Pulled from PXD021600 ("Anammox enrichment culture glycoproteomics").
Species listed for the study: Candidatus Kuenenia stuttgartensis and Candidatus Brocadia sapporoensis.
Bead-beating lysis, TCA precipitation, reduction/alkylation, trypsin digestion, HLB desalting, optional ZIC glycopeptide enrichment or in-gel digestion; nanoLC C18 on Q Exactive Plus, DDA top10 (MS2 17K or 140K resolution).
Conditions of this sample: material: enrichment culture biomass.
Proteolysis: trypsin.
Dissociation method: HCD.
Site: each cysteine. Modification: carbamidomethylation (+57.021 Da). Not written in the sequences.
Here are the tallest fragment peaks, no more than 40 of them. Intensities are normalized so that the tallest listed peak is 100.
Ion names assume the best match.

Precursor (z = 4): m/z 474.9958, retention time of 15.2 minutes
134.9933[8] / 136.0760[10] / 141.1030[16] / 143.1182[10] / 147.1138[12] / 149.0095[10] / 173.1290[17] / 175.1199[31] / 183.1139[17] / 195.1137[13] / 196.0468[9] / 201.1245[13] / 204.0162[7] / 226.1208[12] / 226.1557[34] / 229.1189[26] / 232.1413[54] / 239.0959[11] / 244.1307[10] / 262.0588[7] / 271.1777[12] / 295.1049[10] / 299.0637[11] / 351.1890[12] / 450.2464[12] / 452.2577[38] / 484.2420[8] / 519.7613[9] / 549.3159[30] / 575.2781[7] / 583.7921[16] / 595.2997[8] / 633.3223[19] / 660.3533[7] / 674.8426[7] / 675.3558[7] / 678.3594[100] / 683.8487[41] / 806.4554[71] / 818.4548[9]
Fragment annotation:
m/z 232.1413: y2
m/z 683.8487: y12 2+
m/z 175.1199: y1
m/z 633.3223: y11 2+
m/z 173.1290: a2
m/z 183.1139: b2-H2O
m/z 583.7921: y10 2+
m/z 201.1245: b2
m/z 351.1890: y6 2+
m/z 519.7613: y9 2+
m/z 484.2420: y8 2+
m/z 595.2997: y16 3+
m/z 575.2781: y10-NH3 2+
m/z 674.8426: y12-H2O 2+
Proposed peptide: ISSDKTVQAHETRPDGR 99%
Mods: none | Molecular formula: C77H129N27O29 | Cleavages seen: 10 of 16 | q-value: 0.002 | Protein match: Nitrite oxidoreductase subunit A (narG, Q1PZD8) | Residues: 1024-1040 | Organism: Kuenenia stuttgartiensis